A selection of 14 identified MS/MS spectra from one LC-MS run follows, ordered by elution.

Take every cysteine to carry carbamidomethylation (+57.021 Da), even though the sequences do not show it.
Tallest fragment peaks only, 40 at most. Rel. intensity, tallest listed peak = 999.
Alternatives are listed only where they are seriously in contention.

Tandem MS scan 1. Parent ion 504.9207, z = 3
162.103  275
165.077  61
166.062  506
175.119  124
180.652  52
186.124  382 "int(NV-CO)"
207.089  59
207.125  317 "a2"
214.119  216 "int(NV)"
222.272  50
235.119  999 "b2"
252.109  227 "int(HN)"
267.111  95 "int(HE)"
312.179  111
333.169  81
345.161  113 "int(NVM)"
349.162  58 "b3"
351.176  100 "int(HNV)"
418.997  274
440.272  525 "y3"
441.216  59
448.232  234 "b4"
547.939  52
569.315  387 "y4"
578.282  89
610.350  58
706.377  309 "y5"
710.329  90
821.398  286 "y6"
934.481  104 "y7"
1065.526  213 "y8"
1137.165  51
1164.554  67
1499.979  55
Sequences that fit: {"PHNVMIDHEHRK": "probable"}

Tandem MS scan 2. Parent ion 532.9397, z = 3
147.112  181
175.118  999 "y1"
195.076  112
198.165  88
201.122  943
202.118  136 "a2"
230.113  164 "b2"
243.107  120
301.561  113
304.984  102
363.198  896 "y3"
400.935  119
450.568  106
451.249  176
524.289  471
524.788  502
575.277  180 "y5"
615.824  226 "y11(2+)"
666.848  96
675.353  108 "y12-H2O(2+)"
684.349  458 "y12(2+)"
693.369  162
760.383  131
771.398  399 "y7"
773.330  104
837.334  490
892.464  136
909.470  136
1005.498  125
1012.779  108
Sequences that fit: {"TQHTTTRPVPDTSR": "probable"}

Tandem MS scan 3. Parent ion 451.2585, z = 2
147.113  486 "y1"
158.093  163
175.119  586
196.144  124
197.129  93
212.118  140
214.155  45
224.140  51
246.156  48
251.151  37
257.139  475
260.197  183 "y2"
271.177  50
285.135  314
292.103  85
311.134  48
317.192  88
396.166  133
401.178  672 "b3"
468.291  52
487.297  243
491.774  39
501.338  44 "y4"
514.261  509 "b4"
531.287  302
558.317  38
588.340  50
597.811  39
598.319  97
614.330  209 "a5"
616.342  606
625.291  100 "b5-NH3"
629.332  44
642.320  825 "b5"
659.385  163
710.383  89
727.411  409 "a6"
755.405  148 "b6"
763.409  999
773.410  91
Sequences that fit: {"REDIQLK": "probable"}

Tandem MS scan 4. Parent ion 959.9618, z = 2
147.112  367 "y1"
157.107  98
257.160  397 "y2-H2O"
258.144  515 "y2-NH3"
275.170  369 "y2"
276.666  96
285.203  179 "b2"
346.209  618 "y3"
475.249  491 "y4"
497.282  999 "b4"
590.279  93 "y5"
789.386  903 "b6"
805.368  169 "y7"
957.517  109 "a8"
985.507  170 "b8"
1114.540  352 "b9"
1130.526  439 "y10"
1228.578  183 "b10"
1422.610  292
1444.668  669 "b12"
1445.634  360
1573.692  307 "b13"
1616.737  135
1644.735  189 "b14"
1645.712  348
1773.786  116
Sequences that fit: {"RKPDYEPVENTDEAQK": "confident"}

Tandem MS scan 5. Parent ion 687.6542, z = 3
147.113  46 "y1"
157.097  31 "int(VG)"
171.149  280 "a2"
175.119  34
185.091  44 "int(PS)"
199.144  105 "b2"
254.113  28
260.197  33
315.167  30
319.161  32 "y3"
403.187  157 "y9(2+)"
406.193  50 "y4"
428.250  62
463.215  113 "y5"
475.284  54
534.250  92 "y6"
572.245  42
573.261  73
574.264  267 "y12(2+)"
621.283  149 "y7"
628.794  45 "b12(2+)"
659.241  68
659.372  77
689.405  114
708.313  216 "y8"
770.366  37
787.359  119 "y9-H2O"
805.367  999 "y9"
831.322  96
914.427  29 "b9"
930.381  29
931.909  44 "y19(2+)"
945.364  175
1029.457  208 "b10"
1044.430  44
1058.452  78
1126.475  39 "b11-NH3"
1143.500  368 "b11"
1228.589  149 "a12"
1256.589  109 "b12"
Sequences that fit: {"VVGDRENGSDNLPSSAGSGDK": "probable"}

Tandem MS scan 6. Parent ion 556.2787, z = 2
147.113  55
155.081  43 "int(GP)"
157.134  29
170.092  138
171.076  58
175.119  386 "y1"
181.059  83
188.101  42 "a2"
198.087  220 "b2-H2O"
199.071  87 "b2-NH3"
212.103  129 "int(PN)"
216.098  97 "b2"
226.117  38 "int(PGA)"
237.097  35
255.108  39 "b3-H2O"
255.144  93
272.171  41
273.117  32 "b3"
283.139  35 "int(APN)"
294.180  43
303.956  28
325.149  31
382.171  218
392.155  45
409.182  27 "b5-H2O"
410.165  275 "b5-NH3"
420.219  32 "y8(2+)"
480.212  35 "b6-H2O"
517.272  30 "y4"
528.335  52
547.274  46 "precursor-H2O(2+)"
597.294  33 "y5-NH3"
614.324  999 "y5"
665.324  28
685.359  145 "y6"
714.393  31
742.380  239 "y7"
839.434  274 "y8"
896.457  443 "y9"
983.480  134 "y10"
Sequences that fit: {"QSGPGAPNLDR": "confident"}

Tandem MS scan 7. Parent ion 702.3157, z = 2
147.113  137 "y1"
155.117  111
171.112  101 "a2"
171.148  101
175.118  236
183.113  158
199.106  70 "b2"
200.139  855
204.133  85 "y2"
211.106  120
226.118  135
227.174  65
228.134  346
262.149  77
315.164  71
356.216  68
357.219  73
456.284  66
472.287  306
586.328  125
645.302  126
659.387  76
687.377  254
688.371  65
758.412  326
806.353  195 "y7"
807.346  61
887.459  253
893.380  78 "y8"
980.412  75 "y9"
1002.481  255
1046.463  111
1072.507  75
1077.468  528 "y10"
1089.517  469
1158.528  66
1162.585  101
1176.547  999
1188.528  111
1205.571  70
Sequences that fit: {"TPQPSSPMDQMGK": "confident"}

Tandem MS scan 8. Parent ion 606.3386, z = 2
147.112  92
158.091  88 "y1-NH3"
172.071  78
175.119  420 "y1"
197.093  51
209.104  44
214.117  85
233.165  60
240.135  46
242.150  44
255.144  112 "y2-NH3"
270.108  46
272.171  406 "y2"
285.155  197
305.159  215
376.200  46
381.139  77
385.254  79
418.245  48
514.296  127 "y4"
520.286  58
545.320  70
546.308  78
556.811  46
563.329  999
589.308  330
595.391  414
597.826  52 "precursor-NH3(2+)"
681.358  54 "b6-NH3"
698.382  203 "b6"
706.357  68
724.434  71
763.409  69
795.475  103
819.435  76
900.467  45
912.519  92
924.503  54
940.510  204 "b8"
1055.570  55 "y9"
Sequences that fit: {"RAIIEDLEPR": "probable"}

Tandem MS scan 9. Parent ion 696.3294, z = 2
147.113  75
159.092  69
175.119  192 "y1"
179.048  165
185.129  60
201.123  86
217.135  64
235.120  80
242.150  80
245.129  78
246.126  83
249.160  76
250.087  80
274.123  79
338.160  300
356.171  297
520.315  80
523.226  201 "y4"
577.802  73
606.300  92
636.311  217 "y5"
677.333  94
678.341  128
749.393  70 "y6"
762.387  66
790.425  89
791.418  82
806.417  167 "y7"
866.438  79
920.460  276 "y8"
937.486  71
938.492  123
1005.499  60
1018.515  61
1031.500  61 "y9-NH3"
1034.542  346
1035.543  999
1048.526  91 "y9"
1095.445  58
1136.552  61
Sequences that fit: {"DDLQNGLLSTCR": "confident"}

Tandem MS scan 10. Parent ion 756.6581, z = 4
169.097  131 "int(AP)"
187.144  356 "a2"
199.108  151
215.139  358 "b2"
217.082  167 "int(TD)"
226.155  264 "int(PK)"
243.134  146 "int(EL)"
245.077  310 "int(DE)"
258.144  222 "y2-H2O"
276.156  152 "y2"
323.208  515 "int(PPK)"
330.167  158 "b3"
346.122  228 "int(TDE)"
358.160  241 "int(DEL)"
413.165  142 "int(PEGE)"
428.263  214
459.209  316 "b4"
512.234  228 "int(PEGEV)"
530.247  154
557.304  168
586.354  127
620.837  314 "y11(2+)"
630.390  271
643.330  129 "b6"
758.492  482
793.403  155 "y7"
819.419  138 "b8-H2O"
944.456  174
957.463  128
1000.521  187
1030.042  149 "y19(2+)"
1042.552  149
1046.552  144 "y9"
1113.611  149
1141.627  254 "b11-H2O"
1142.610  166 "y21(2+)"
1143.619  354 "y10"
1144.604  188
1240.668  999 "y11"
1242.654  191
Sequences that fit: {"LTDELAPPKPPLPEGEVPPPRPPPPEEK": "probable"}

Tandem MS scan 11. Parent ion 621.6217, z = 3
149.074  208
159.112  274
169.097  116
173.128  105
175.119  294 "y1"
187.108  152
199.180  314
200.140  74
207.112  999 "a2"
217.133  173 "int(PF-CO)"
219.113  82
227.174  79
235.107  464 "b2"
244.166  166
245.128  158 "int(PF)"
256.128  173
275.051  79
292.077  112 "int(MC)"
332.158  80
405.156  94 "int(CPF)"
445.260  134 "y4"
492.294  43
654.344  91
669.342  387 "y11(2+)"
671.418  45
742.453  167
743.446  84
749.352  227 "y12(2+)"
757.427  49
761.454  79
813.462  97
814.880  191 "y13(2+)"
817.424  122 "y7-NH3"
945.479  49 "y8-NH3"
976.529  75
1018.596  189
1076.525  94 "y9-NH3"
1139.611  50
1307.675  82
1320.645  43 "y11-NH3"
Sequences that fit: {"AYMCPFMQFIEGGRR": "probable"}

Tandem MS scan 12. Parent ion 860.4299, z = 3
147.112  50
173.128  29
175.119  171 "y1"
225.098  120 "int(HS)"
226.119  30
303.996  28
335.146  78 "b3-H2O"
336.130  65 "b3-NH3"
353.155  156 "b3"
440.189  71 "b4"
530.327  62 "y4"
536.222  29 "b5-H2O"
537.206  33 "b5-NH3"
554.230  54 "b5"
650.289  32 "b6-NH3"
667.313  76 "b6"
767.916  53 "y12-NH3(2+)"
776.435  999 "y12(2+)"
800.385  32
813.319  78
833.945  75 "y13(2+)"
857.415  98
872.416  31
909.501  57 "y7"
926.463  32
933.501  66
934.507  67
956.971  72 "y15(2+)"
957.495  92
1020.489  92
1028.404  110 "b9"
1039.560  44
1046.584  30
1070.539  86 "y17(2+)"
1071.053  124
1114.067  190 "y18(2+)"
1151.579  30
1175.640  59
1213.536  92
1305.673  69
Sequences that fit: {"TNHSNIMDDPFIREHIEELLR": "probable"}

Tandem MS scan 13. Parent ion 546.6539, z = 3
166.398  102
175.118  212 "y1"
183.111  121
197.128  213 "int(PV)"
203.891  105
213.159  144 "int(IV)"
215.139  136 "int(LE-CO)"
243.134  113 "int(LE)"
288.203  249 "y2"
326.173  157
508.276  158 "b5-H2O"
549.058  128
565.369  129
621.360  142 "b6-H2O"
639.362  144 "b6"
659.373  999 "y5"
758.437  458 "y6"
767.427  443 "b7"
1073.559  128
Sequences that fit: {"LPVESIQIVLEELR": "probable"}

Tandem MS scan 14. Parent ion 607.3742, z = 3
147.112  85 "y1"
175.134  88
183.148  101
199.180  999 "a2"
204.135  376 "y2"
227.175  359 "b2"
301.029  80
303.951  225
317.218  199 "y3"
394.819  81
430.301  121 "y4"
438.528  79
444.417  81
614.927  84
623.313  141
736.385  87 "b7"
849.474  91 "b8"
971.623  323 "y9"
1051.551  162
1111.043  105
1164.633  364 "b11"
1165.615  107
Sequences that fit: {"ILGDLSHLLAMILLLGK": "confident"}

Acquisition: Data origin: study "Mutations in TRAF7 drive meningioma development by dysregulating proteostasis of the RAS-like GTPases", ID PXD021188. The specimen is from Homo sapiens. Proteolytic enzyme: trypsin. Analysis was carried out on Q Exactive HF.